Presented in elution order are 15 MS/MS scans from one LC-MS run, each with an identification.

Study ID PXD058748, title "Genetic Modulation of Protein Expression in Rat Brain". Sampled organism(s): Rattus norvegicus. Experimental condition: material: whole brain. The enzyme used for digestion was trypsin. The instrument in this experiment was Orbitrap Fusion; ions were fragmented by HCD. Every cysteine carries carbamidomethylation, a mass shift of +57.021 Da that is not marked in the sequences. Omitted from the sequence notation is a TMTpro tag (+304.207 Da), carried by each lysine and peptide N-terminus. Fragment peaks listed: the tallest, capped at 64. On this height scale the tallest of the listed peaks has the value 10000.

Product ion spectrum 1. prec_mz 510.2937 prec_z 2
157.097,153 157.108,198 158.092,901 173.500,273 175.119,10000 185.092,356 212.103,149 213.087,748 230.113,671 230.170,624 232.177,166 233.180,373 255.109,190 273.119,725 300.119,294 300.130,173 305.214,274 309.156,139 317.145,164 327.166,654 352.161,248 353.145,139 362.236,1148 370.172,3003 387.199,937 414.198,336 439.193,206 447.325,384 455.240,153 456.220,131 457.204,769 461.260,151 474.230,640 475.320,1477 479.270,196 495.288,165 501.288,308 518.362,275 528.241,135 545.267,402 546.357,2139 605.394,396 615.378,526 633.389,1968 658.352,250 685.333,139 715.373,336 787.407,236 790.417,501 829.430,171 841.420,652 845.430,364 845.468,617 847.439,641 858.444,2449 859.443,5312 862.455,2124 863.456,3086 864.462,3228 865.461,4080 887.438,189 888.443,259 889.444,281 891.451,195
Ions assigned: 175.12 y1; 387.20 y3; 474.23 y4; 545.27 y5; 658.35 y6; 362.24 b1; 475.32 b2; 546.36 b3; 633.39 b4; 845.47 b6; 157.11 y1-H2O; 158.09 y1-NH3; 273.12 y2-NH3; 370.17 y3-NH3; 456.22 y4-H2O; 457.20 y4-NH3; 528.24 y5-NH3; 615.38 b4-H2O; 447.33 a2; 518.36 a3; 605.39 a4; 501.29 precursor-H2O++; 157.10 int(SP-CO); 185.09 int(SP); 213.09 int(PD); 300.12 int(SPD); 305.21 tag ion
Possible sequences:
- GLASPDR [98%]
Formula: C37[13C]7H75N11[15N]2O14 | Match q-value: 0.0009 | Taxon: Rattus norvegicus | Precursor neutral mass: 1018.573 Da

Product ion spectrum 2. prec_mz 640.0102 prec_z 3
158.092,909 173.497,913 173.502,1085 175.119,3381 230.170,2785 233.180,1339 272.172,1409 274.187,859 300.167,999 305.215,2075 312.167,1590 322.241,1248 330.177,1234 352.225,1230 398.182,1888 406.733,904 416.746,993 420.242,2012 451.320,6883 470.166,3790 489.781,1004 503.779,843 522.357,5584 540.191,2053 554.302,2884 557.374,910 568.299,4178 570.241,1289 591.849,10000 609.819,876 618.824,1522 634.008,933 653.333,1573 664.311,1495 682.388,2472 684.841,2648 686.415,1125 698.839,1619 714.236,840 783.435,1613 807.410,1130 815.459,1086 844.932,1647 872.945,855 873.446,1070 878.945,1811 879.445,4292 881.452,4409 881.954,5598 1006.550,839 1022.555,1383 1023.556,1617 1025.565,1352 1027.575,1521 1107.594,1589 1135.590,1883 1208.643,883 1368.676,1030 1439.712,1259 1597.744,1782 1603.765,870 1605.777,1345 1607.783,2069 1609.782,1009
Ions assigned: 451.32 y1; 522.36 y2; 682.39 y3; 783.44 y4; 352.23 b3++; 416.75 b4++; 1006.55 b6; 503.78 b6++; 1135.59 b7; 568.30 b7++; 618.82 b8++; 698.84 b9++; 664.31 y9-NH3++; 1439.71 y10-H2O; 557.37 b2-NH3; 686.42 b3-NH3; 815.46 b4-NH3; 609.82 b8-H2O++; 1107.59 a7; 634.01 precursor-H2O+++; 305.22 tag ion
Possible sequences:
- RIEESSETCAK [99%]
Formula: C67[13C]14H138N18[15N]4O28S | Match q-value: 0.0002 | Precursor neutral mass: 1917.009 Da

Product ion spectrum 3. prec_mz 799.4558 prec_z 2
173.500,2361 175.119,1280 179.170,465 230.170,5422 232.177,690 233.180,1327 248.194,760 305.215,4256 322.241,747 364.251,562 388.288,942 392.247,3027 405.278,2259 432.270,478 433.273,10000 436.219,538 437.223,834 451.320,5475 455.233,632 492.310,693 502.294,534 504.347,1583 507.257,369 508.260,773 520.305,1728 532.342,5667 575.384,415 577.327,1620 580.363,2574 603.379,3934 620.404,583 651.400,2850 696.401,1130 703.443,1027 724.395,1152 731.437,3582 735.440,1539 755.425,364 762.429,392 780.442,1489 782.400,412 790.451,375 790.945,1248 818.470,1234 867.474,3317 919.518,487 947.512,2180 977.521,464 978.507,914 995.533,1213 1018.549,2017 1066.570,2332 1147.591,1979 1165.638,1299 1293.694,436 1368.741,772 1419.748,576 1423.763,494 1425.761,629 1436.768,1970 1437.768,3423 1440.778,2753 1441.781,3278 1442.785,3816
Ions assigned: 451.32 y1; 580.36 y2; 651.40 y3; 780.44 y4; 867.47 y5; 995.53 y6; 1066.57 y7; 1165.64 y8; 433.27 b1; 532.34 b2; 603.38 b3; 731.44 b4; 818.47 b5; 947.51 b6; 1018.55 b7; 1147.59 b8; 762.43 y4-H2O; 977.52 y6-H2O; 978.51 y6-NH3; 405.28 a1; 504.35 a2; 575.38 a3; 703.44 a4; 919.52 a6; 790.45 precursor-H2O++; 790.95 precursor-NH3++; 305.22 tag ion
Possible sequences:
- QVAQSEAEK [99%]
Formula: C56[13C]14H118N14[15N]4O23 | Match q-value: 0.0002 | Taxon: Rattus norvegicus | Precursor neutral mass: 1596.897 Da

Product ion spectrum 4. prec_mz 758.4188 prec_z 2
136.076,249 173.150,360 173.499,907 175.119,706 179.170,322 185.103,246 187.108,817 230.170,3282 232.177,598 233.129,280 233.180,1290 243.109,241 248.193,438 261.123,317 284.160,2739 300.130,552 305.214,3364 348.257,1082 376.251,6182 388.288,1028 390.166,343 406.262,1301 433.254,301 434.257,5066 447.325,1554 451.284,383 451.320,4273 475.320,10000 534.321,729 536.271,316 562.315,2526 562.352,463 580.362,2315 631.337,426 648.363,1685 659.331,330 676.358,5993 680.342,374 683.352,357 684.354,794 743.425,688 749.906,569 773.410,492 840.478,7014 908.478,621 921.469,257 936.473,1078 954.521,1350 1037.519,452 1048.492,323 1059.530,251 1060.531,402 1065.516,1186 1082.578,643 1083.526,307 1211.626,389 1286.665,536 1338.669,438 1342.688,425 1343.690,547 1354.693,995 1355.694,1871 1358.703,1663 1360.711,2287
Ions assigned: 451.32 y1; 580.36 y2; 743.43 y3; 840.48 y4; 954.52 y5; 1082.58 y6; 434.26 b1; 562.32 b2; 676.36 b3; 773.41 b4; 936.47 b5; 1065.52 b6; 562.35 y2-H2O; 659.33 b3-NH3; 1048.49 b6-NH3; 406.26 a1; 534.32 a2; 648.36 a3; 908.48 a5; 1037.52 a6; 749.91 precursor-NH3++; 233.13 int(PY-CO); 243.11 int(QN); 261.12 int(PY); 390.17 int(PYE); 136.08 imm(Y); 305.21 tag ion
Possible sequences:
- EQNPYEK [99%]
Formula: C55[13C]14H108N12[15N]4O21 | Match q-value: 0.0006 | Taxon: Rattus norvegicus | Precursor neutral mass: 1514.823 Da

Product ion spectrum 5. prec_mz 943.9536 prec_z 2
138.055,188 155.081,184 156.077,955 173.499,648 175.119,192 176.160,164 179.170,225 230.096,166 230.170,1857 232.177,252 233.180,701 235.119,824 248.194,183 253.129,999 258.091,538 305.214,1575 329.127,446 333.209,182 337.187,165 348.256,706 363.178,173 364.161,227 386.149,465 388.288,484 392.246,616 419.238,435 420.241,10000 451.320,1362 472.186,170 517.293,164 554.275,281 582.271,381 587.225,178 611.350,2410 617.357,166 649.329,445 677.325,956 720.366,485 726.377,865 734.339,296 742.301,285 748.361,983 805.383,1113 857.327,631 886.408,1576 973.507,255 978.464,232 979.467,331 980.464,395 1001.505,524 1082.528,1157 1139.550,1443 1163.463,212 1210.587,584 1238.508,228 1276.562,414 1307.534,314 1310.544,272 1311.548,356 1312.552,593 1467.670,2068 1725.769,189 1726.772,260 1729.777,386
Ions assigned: 451.32 y1; 611.35 y2; 726.38 y3; 886.41 y4; 1082.53 y6; 1139.55 y7; 1210.59 y8; 1467.67 y10; 734.34 y10++; 420.24 b1; 517.29 b2; 677.33 b3; 748.36 b4; 805.38 b5; 1001.51 b7; 1276.56 b9; 392.25 a1; 649.33 a3; 720.37 a4; 973.51 a7; 155.08 int(GP); 230.10 int(PC-CO); 258.09 int(PC); 329.13 int(PCA); 386.15 int(PCAG); 472.19 int(PVCD); 582.27 int(PCAGPV); 305.21 tag ion
Possible sequences:
- DPCAGPVCDCK [99%]
Formula: C65[13C]14H129N17[15N]4O25S3 | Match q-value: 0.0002 | Taxon: Rattus norvegicus | Precursor neutral mass: 1885.893 Da

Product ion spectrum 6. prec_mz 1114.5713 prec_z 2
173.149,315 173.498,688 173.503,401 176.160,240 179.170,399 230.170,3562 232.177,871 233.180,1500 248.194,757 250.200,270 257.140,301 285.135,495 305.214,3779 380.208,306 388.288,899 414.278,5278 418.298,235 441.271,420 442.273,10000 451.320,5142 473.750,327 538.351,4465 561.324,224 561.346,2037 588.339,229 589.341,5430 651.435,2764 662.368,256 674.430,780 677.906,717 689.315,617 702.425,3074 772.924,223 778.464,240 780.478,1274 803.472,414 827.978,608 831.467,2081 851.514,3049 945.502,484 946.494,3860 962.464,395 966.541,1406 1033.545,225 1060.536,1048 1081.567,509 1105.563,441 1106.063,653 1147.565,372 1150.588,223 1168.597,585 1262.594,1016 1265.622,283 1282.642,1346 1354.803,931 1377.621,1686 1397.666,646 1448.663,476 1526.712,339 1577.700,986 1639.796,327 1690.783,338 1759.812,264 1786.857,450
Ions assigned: 451.32 y1; 538.35 y2; 651.44 y3; 780.48 y4; 851.51 y5; 966.54 y6; 1081.57 y7; 1168.60 y8; 1282.64 y9; 1397.67 y10; 1526.71 y11; 1639.80 y12; 1786.86 y13; 442.27 b1; 589.34 b2; 702.43 b3; 831.47 b4; 946.49 b5; 1060.54 b6; 1147.57 b7; 1262.59 b8; 1377.62 b9; 689.32 b9++; 1448.66 b10; 1577.70 b11; 1690.78 b12; 1150.59 y8-H2O; 1265.62 y9-NH3; 1759.81 b13-H2O; 414.28 a1; 561.35 a2; 674.43 a3; 803.47 a4; 1105.56 precursor-H2O++; 1106.06 precursor-NH3++; 305.21 tag ion
Possible sequences:
- HFLEDNSDDAELSK [99%]
Formula: C84[13C]14H152N20[15N]4O34 | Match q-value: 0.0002 | Taxon: Rattus norvegicus | Precursor neutral mass: 2227.128 Da

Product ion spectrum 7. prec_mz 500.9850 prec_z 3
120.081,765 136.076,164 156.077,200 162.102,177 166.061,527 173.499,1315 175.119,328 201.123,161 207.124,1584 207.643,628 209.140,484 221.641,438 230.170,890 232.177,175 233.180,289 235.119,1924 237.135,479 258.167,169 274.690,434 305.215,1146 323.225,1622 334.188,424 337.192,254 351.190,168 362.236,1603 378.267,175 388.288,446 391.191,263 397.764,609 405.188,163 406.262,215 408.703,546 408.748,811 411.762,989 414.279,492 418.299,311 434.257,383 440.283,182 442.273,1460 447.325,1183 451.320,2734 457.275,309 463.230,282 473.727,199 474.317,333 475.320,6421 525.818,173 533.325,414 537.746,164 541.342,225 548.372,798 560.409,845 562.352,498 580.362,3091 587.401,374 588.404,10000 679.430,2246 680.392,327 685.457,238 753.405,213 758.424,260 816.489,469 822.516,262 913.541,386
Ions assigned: 451.32 y1; 580.36 y2; 679.43 y3; 816.49 y4; 408.75 y4++; 913.54 y5; 457.28 y5++; 362.24 b1; 475.32 b2; 588.40 b3; 685.46 b4; 822.52 b5; 411.76 b5++; 525.82 b7++; 562.35 y2-H2O; 447.33 a2; 560.41 a3; 207.12 int(PH-CO); 209.14 int(HV-CO); 235.12 int(PH); 237.14 int(HV); 334.19 int(PHV); 463.23 int(PHVE); 305.22 tag ion
Possible sequences:
- GLLPHVEK [99%]
Formula: C57[13C]14H119N13[15N]4O17 | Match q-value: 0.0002 | Taxon: Rattus norvegicus | Precursor neutral mass: 1499.933 Da

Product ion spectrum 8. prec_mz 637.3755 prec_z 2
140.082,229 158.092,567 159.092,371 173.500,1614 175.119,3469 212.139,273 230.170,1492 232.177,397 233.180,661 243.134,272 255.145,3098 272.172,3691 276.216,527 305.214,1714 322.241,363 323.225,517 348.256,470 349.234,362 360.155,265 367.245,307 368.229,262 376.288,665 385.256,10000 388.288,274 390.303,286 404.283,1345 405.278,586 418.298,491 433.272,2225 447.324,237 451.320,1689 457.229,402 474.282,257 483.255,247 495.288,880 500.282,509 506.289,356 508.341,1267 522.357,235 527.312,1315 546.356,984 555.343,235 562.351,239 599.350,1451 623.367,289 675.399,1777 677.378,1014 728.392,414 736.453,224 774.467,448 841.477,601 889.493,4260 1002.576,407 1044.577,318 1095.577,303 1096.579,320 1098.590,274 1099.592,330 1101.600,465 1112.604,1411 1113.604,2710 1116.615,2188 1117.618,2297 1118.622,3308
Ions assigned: 175.12 y1; 272.17 y2; 385.26 y3; 500.28 y4; 599.35 y5; 728.39 y6; 841.48 y7; 433.27 b1; 546.36 b2; 675.40 b3; 774.47 b4; 889.49 b5; 1002.58 b6; 158.09 y1-NH3; 255.15 y2-NH3; 367.25 y3-H2O; 368.23 y3-NH3; 483.26 y4-NH3; 405.28 a1; 243.13 int(IE); 457.23 int(IEVD); 305.21 tag ion
Possible sequences:
- QIEVDIPR [99%]
Formula: C50[13C]7H97N13[15N]2O17 | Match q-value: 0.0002 | Precursor neutral mass: 1272.736 Da

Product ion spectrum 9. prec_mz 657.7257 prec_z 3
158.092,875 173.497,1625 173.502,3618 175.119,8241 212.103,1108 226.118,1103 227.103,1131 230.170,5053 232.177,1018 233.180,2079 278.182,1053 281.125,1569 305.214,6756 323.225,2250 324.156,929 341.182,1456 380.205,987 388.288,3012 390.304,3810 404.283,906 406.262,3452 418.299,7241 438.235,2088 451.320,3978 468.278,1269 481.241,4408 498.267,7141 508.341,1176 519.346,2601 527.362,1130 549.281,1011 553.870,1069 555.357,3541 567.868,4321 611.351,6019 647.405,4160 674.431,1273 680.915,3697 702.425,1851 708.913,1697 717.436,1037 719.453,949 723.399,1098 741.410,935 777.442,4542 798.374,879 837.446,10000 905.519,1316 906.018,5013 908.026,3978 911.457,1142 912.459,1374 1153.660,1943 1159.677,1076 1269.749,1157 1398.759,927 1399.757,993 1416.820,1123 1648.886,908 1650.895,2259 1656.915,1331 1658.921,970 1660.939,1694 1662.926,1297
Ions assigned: 175.12 y1; 498.27 y4; 611.35 y5; 837.45 y7; 1269.75 y8; 1416.82 y9; 708.91 y9++; 777.44 y10++; 418.30 b1; 555.36 b2; 278.18 b2++; 702.43 b3; 567.87 b4++; 680.92 b6++; 158.09 y1-NH3; 481.24 y4-NH3; 390.30 a1; 527.36 a2; 674.43 a3; 227.10 int(PE); 324.16 int(PPE); 717.44 int(HFK); 305.21 tag ion
Possible sequences:
- IHFKPELPPER [99%]
Formula: C80[13C]14H149N19[15N]4O22 | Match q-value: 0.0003 | Taxon: Rattus norvegicus | Precursor neutral mass: 1970.155 Da

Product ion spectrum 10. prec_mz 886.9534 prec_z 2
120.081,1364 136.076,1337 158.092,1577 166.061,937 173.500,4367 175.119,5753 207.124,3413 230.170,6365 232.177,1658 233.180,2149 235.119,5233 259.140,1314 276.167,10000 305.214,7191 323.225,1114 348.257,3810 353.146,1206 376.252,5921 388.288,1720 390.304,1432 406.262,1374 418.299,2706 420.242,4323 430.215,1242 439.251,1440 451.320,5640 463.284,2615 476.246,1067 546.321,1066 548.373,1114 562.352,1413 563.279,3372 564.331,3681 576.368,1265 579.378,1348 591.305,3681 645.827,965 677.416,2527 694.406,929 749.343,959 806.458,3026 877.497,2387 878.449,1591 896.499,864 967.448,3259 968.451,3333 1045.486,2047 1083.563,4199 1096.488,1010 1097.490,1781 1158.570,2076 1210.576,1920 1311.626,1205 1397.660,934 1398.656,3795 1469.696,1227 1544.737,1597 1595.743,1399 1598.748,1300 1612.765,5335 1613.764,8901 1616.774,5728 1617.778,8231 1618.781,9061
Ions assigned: 175.12 y1; 276.17 y2; 476.25 y4; 563.28 y5; 749.34 y7; 967.45 y9; 1096.49 y10; 1397.66 y13; 376.25 b1; 463.28 b2; 564.33 b3; 677.42 b4; 806.46 b5; 877.50 b6; 158.09 y1-NH3; 259.14 y2-NH3; 546.32 b3-H2O; 348.26 a1; 120.08 imm(F); 305.21 tag ion; 968.45 y9 isotope
Possible sequences:
- ASTLEAFGESAETR [99%]
Formula: C69[13C]7H122N18[15N]2O28 | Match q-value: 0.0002 | Precursor neutral mass: 1771.892 Da

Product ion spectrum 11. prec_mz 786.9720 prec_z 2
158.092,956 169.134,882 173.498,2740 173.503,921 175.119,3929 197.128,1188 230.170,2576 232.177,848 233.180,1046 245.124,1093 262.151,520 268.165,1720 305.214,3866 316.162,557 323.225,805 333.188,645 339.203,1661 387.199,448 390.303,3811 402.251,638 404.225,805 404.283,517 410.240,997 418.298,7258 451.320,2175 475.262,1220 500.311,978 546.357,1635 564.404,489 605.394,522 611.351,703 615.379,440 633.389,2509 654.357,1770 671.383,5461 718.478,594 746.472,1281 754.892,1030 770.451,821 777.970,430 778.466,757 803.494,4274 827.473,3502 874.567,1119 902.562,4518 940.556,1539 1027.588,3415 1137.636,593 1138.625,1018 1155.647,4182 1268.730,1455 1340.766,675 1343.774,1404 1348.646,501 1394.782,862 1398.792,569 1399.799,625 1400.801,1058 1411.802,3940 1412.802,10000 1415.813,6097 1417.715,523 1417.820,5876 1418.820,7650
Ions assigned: 175.12 y1; 262.15 y2; 333.19 y3; 404.23 y4; 475.26 y5; 671.38 y7; 770.45 y8; 827.47 y9; 940.56 y10; 1027.59 y11; 1155.65 y12; 418.30 b1; 546.36 b2; 633.39 b3; 746.47 b4; 803.49 b5; 902.56 b6; 158.09 y1-NH3; 245.12 y2-NH3; 316.16 y3-NH3; 387.20 y4-NH3; 654.36 y7-NH3; 1137.64 y12-H2O; 1138.63 y12-NH3; 615.38 b3-H2O; 390.30 a1; 605.39 a3; 718.48 a4; 874.57 a6; 777.97 precursor-H2O++; 778.47 precursor-NH3++; 169.13 int(VP-CO); 197.13 int(VP); 268.17 int(PVA); 339.20 int(PVAA); 410.24 int(PVAAA); 305.21 tag ion
Possible sequences:
- LQSLGVPVAAASR [99%]
Formula: C63[13C]7H122N18[15N]2O20 | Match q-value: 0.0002 | Taxon: Rattus norvegicus | Precursor neutral mass: 1571.929 Da

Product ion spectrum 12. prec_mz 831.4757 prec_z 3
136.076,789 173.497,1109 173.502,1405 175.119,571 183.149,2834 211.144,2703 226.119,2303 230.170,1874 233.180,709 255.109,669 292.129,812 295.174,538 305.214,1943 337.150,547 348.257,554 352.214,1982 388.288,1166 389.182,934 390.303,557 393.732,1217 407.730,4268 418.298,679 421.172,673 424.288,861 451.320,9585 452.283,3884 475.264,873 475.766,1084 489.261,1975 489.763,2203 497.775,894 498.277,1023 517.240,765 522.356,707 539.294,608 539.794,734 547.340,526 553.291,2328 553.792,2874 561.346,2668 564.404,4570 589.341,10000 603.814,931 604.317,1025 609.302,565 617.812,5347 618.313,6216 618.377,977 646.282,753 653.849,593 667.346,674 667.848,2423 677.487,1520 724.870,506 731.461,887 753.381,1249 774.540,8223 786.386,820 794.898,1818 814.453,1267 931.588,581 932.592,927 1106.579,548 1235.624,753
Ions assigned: 451.32 y1; 564.40 y2; 677.49 y3; 774.54 y4; 452.28 b1; 589.34 b2; 295.17 b2++; 814.45 b4; 407.73 b4++; 489.26 b5++; 553.29 b6++; 617.81 b7++; 667.35 b8++; 609.30 b7-NH3++; 424.29 a1; 561.35 a2; 183.15 int(LP-CO); 211.14 int(LP); 226.12 int(PQ); 292.13 int(QY); 389.18 int(PQY); 421.17 int(YQE); 517.24 int(PQYQ); 646.28 int(PQYQE); 136.08 imm(Y); 305.21 tag ion; 489.76 b5++ isotope; 553.79 b6++ isotope; 618.31 b7++ isotope
Possible sequences:
- FHPQYQEVNGTLPLIK [99%]
Formula: C104[13C]14H184N24[15N]4O30 | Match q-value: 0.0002 | Taxon: Rattus norvegicus | Precursor neutral mass: 2491.405 Da

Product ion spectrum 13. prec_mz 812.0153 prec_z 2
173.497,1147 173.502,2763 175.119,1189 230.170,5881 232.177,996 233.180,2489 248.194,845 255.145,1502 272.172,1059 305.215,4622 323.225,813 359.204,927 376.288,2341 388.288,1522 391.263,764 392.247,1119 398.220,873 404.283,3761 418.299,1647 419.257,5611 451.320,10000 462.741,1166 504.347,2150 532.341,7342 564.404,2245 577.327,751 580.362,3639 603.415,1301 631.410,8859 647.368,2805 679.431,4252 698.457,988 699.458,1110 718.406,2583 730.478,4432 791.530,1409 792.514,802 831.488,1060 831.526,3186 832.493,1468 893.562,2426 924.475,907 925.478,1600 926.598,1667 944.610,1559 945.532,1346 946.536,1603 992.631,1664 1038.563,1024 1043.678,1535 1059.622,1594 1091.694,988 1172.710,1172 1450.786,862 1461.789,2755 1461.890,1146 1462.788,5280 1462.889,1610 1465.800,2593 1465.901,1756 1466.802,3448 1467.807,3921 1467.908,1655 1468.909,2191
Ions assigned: 451.32 y1; 580.36 y2; 679.43 y3; 792.51 y4; 893.56 y5; 992.63 y6; 1091.69 y7; 419.26 b1; 532.34 b2; 631.41 b3; 730.48 b4; 831.53 b5; 944.61 b6; 1043.68 b7; 1172.71 b8; 926.60 b6-H2O; 391.26 a1; 504.35 a2; 603.42 a3; 305.22 tag ion
Possible sequences:
- NLVVTIVEK [90%]
Formula: C62[13C]14H133N13[15N]4O20 | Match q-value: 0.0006 | Taxon: Rattus norvegicus | Precursor neutral mass: 1622.016 Da

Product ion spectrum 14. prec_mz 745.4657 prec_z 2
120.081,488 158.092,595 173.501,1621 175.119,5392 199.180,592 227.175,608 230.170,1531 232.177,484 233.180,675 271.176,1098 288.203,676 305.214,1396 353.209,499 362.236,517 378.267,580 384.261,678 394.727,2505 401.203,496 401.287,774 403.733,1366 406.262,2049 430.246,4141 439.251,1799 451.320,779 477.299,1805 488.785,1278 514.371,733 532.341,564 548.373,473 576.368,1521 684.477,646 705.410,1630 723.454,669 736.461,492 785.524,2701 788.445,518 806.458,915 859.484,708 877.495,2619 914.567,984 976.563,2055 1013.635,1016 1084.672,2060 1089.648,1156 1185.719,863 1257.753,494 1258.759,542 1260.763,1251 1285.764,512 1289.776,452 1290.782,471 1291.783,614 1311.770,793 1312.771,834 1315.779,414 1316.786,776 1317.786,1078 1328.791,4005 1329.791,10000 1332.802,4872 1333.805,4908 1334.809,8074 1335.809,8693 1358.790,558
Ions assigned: 175.12 y1; 288.20 y2; 401.29 y3; 514.37 y4; 684.48 y6; 785.52 y7; 914.57 y8; 1013.64 y9; 1084.67 y10; 406.26 b1; 477.30 b2; 576.37 b3; 705.41 b4; 806.46 b5; 877.50 b6; 976.56 b7; 1089.65 b8; 158.09 y1-NH3; 271.18 y2-NH3; 384.26 y3-NH3; 788.45 b5-H2O; 859.48 b6-H2O; 378.27 a1; 548.37 a3; 736.46 precursor-H2O++; 401.20 int(AVET); 305.21 tag ion
Possible sequences:
- TAVETAVLLLR [99%]
Formula: C61[13C]7H121N15[15N]2O19 | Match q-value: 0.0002 | Taxon: Rattus norvegicus | Precursor neutral mass: 1488.917 Da

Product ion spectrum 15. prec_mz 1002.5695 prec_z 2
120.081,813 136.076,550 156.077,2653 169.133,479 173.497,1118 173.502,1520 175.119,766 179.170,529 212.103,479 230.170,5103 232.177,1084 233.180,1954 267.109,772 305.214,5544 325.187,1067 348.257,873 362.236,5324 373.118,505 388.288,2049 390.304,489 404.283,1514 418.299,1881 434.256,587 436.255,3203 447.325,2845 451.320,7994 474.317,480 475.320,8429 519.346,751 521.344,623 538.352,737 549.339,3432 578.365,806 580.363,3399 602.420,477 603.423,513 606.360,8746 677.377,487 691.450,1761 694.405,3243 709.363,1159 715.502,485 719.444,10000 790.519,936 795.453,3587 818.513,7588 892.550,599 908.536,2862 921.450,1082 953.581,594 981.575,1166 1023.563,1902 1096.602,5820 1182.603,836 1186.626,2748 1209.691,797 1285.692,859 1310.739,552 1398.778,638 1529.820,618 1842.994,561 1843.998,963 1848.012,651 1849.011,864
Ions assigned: 451.32 y1; 580.36 y2; 694.41 y3; 795.45 y4; 908.54 y5; 1023.56 y6; 1186.63 y7; 1285.69 y8; 1398.78 y9; 1529.82 y10; 362.24 b1; 475.32 b2; 606.36 b3; 719.44 b4; 818.51 b5; 981.58 b6; 1096.60 b7; 1209.69 b8; 1310.74 b9; 677.38 y3-NH3; 447.33 a2; 578.37 a3; 691.45 a4; 790.52 a5; 953.58 a6; 136.08 imm(Y); 305.21 tag ion
Possible sequences:
- GIMLVYDITNEK [99%]
Formula: C78[13C]14H152N16[15N]4O26S | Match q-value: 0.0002 | Precursor neutral mass: 2003.124 Da